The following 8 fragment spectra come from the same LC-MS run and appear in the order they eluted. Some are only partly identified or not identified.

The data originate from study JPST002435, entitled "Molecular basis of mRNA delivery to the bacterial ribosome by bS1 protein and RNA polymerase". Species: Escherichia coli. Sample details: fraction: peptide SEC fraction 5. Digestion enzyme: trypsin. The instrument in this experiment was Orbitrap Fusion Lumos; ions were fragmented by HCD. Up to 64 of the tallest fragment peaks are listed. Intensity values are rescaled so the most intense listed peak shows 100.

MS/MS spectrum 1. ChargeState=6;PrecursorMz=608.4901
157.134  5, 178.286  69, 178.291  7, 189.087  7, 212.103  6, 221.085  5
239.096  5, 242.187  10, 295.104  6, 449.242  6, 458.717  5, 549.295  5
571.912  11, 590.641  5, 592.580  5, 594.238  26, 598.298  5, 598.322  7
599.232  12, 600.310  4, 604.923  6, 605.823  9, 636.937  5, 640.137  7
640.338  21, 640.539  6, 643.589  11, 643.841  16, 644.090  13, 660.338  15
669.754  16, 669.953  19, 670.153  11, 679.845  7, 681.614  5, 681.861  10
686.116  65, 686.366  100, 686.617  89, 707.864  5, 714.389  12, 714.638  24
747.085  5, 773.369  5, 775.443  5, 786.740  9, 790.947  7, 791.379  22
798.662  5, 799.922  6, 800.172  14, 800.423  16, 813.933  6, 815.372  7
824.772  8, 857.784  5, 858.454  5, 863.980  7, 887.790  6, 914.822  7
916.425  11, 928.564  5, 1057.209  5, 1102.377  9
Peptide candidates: {"STIFPNMIGLTIAVHNGRQHVPVFVTDEMVGHK via the M+1 peak": "likely, 80%", "STIFPNMIGLTIAVHN[Deamidated]GRQHVPVFVTDEMVGHK": "unlikely, 5%"}
Measured neutral mass: 3644.897 Da (M+1 peak)
Fragment annotation (first sequence):
189.087	b(2)
449.242	b(4)
458.717	y(8)²⁺
660.338	b(6)
679.845	y(12)²⁺
773.369	b(7)-H2O
791.379	b(7)
815.372	y(7)
857.784	y(23)³⁺
916.425	y(8)

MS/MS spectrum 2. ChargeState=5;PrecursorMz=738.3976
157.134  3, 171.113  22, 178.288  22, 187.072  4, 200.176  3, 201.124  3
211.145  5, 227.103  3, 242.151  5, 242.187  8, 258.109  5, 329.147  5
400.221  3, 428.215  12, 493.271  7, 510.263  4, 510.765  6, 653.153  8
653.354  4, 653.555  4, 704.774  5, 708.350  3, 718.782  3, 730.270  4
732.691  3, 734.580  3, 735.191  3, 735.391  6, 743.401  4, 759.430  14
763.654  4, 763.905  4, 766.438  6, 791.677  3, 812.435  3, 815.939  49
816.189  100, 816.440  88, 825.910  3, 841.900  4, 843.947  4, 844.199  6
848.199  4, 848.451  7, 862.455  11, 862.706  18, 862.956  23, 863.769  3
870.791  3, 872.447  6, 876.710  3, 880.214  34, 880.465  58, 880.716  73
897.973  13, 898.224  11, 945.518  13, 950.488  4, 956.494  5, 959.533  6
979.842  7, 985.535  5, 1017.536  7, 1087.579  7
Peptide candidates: {"VAAGEPLLAQQHIEGHYQVD[Methyl]PSLFKPNADFLLR": "unlikely, 15%", "VAAGEPLLAQQHIE[Methyl]GHYQVDPSLFKPNADFLLR": "unlikely, 10%"}
Measured neutral mass: 3686.952 Da
Fragment annotation (first sequence):
171.113	b(2)
242.151	b(3)
400.221	a(5)
428.215	b(5)
759.430	y(13)²⁺
870.791	y(22)³⁺
872.447	b(24)³⁺
945.518	y(8)
979.842	y(25)³⁺
1017.536	y(26)³⁺
1087.579	y(18)²⁺

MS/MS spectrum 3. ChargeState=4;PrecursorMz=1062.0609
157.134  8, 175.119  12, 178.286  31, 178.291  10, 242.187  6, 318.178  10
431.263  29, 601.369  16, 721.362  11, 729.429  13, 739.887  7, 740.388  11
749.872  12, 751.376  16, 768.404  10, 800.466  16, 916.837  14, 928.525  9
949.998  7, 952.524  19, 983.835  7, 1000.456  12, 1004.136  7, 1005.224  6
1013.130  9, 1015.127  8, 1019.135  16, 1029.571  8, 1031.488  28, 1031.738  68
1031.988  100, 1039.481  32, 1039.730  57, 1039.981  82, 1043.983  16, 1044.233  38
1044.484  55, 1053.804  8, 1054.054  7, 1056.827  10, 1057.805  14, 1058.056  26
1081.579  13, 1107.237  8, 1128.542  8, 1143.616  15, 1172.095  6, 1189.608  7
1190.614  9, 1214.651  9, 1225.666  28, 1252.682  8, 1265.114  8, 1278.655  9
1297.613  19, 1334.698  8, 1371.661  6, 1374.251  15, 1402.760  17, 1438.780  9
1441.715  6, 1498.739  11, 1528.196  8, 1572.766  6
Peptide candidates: {"QQAQAQLPEAITQAVIGRPINFQGLGGDEANTQAQGILE[Methyl]R": "possible, 40%"}
Measured neutral mass: 4244.214 Da
Fragment annotation:
175.119	y(1)
318.178	y(2)
431.263	y(3)
601.369	y(5)
729.429	y(6)
751.376	b(7)-NH3
768.404	b(7)
800.466	y(7)
928.525	y(8)
952.524	b(18)²⁺
1029.571	y(9)
1057.805	precursor-NH3⁴⁺
1058.056	precursor-NH3⁴⁺ M+1
1143.616	y(10)
1214.651	y(11)
1334.698	y(25)²⁺
1572.766	y(15)

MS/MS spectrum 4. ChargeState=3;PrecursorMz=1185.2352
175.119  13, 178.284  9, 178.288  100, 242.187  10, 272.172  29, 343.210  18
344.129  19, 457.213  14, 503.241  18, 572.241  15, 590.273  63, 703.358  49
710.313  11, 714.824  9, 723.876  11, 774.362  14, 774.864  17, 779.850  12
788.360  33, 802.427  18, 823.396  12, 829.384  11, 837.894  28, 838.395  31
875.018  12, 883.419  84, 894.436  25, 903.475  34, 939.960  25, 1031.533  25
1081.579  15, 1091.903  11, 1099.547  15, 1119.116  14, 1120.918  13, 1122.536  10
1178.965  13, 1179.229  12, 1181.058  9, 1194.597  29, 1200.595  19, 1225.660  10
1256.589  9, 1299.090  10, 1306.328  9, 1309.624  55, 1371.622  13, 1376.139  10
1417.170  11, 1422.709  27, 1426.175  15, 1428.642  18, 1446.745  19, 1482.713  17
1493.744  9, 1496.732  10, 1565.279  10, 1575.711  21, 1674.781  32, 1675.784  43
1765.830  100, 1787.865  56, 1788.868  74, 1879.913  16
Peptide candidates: {"VNLIGEHTDYNDGFVLP[Oxidation]C[Carbamidomethyl]AIDYQTVISC[Carbamidomethyl]APR": "probable, 90%"}
Modifications: oxidation on P17, carbamidomethylation on C18 and carbamidomethylation on C28
Elemental formula: C155H237N41O51S2
Measured neutral mass: 3552.684 Da
Fragment annotation:
175.119	y(1)
272.172	y(2)
343.210	y(3)
503.241	y(4)
590.273	y(5)
703.358	y(6)
714.824	b(13)²⁺
779.850	b(14)-NH3²⁺
788.360	b(14)²⁺
802.427	y(7)
829.384	b(15)-NH3²⁺
837.894	b(15)²⁺
838.395	b(15)²⁺ M+1
894.436	b(16)²⁺
903.475	y(8)
1031.533	y(9)
1179.229	precursor-H2O³⁺
1194.597	y(10)
1256.589	b(11)
1309.624	y(11)
1371.622	b(12)
1417.170	b(25)-H2O²⁺
1422.709	y(12)
1426.175	b(25)²⁺
1428.642	b(13)
1482.713	b(26)²⁺
1493.744	y(13)
1575.711	b(14)
1674.781	b(15)
1675.784	b(15) M+1
1787.865	b(16)
1788.868	b(16) M+1
1879.913	y(16)

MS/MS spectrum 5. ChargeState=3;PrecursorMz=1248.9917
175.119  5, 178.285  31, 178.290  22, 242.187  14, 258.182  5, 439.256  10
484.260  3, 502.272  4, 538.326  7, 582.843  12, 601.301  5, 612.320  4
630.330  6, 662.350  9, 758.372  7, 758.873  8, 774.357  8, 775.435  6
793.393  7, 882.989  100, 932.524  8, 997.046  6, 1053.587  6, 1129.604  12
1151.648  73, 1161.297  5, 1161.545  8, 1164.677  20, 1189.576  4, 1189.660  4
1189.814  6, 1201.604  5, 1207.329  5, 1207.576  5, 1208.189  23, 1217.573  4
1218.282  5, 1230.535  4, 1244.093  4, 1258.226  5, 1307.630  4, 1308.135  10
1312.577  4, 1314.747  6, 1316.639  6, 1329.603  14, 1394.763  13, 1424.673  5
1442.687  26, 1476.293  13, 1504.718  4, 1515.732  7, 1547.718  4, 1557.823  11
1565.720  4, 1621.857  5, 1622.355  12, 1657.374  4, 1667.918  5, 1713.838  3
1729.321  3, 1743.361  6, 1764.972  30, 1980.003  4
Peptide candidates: {"LSVMAQYYC[Carbamidomethyl]NVIPVLEVPPSAFTPPPKVDSAVVR via the M+1 peak": "probable, 90%"}
Modifications: carbamidomethylation on C9
Elemental formula: C172H271N41O48S2
Measured neutral mass: 3743.953 Da (M+1 peak)
Fragment annotation:
175.119	y(1)
439.256	int PVLE
484.260	b(5)-H2O
502.272	b(5)
538.326	int PVLEV
582.843	y(11)²⁺
601.301	int PPSAFT
612.320	b(6)-H2O
630.330	b(6)
793.393	b(7)
882.989	y(17)²⁺
932.524	y(18)²⁺
997.046	y(19)²⁺
1053.587	y(20)²⁺
1151.648	y(22)²⁺
1164.677	y(11)
1208.189	y(23)²⁺
1230.535	b(10)
1312.577	b(11)-NH3
1314.747	y(25)²⁺
1329.603	b(11)
1394.763	y(26)²⁺
1424.673	b(12)-H2O
1442.687	b(12)
1476.293	y(27)²⁺
1557.823	y(28)²⁺
1621.857	y(29)²⁺
1622.355	y(29)²⁺ M+1
1657.374	y(30)²⁺
1667.918	y(16)
1764.972	y(17)
1980.003	b(17)

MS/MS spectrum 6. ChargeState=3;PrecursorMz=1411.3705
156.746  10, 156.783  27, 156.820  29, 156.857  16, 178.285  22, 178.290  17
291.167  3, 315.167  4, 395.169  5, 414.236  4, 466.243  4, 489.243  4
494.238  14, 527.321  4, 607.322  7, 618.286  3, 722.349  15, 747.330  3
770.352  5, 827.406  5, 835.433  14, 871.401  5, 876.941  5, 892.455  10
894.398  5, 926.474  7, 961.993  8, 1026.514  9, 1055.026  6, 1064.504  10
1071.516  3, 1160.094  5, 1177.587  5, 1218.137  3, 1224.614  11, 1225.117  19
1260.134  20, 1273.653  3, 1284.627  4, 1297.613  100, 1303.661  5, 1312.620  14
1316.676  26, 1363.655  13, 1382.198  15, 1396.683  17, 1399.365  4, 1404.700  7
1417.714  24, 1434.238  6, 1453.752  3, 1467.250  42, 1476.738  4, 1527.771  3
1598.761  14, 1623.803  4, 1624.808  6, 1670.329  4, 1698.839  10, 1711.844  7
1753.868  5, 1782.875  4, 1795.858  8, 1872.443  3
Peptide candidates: {"GSVAVLIKDEEGKEM[Oxidation]ILSYLN[Deamidated]QGDFIGELGLFEEGQER via the M+2 peak": "possible, 55%", "GSVAVLIKDEEGKEM[Oxidation]ILSYLNQ[Deamidated]GDFIGELGLFEEGQER via the M+2 peak": "unlikely, 20%", "GSVAVLIKDEEGKEM[Oxidation]ILSYLNQGDFIGELGLFEEGQER via the M+3 peak": "unlikely, 15%"}
Measured neutral mass: 4231.090 Da (M+2 peak)
Fragment annotation (first sequence):
315.167	b(4)
414.236	b(5)
489.243	y(4)
527.321	b(6)
618.286	y(5)
747.330	y(6)
894.398	y(7)
1064.504	y(9)
1177.587	y(10)
1218.137	b(22)²⁺
1363.655	y(12)
1404.700	precursor-H2O³⁺
1434.238	b(26)²⁺
1476.738	y(13)
1623.803	y(14)
1624.808	y(14) M+1
1795.858	y(16)

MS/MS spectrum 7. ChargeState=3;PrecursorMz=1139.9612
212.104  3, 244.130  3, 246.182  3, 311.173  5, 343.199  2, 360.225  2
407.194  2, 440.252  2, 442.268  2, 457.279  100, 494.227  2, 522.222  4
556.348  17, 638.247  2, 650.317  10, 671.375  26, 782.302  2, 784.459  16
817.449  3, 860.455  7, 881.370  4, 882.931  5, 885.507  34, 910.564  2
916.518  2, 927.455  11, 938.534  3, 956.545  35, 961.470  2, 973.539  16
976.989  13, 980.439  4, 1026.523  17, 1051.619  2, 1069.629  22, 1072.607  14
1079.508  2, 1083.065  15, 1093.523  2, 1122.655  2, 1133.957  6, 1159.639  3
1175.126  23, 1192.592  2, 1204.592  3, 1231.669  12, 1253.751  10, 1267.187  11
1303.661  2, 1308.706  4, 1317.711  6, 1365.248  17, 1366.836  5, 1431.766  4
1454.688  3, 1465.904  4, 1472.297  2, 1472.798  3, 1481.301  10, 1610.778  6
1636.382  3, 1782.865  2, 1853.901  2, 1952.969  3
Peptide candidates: {"GVSYDKPIIVSC[Trioxidation]GSGVTAAVVLLALATLDVPNVK": "probable, 85%"}
Modifications: trioxidation on C12
Elemental formula: C152H257N37O49S
Measured neutral mass: 3416.862 Da
Fragment annotation:
212.104	int PN
244.130	b(3)
246.182	y(2)
311.173	int VPN
343.199	y(3)-NH3
360.225	y(3)
407.194	b(4)
440.252	y(4)-NH3
457.279	y(4)
494.227	a(5)
522.222	b(5)
556.348	y(5)
650.317	b(6)
671.375	y(6)
784.459	y(7)
860.455	b(8)
882.931	b(18)-H2O²⁺
885.507	y(8)
927.455	b(19)²⁺
938.534	y(9)-H2O
956.545	y(9)
973.539	b(9)
976.989	b(20)²⁺
1026.523	b(21)²⁺
1051.619	y(10)-H2O
1069.629	y(10)
1072.607	b(10)
1083.065	b(22)²⁺
1122.655	y(11)-H2O
1133.957	precursor-H2O³⁺
1159.639	b(11)
1175.126	b(24)²⁺
1231.669	b(25)²⁺
1253.751	y(12)
1267.187	b(26)²⁺
1308.706	b(27)-H2O²⁺
1317.711	b(27)²⁺
1365.248	b(28)-H2O²⁺
1366.836	y(13)
1431.766	b(29)²⁺
1454.688	b(14)
1465.904	y(14)
1472.297	b(30)-H2O²⁺
1472.798	b(30)-NH3²⁺
1481.301	b(30)²⁺
1610.778	b(16)
1636.382	b(33)²⁺
1782.865	b(18)
1853.901	b(19)
1952.969	b(20)

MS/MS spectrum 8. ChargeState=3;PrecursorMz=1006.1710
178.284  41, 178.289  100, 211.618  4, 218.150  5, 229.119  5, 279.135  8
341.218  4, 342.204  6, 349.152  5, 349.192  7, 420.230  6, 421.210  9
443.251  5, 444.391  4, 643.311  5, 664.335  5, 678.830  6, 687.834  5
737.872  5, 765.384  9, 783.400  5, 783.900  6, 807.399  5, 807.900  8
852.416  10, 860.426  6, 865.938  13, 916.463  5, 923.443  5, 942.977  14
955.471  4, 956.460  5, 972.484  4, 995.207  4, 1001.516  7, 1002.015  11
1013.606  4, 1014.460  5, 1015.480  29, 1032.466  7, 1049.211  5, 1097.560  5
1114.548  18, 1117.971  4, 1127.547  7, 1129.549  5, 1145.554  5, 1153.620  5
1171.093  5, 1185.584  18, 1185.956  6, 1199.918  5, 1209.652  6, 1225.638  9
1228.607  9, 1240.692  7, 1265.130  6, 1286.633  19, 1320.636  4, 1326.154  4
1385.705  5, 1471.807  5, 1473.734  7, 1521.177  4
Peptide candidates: {"DLLTQC[Carbamidomethyl]EATIASAVSAVTAVYSTE[Methyl]TAMAK": "probable, 85%"}
Modifications: carbamidomethylation on C6 and methylation on E24
Elemental formula: C128H214N32O47S2
Measured neutral mass: 3015.491 Da
Fragment annotation:
218.150	y(2)
229.119	b(2)
342.204	b(3)
349.192	y(3)
420.230	y(4)
421.210	int AVYS
443.251	b(4)
664.335	y(6)
765.384	y(7)
852.416	y(8)
1014.460	b(9)-H2O
1015.480	y(9)
1032.466	b(9)
1114.548	y(10)
1127.547	b(10)-H2O
1145.554	b(10)
1185.584	y(11)
1286.633	y(12)
1385.705	y(13)
1473.734	b(14)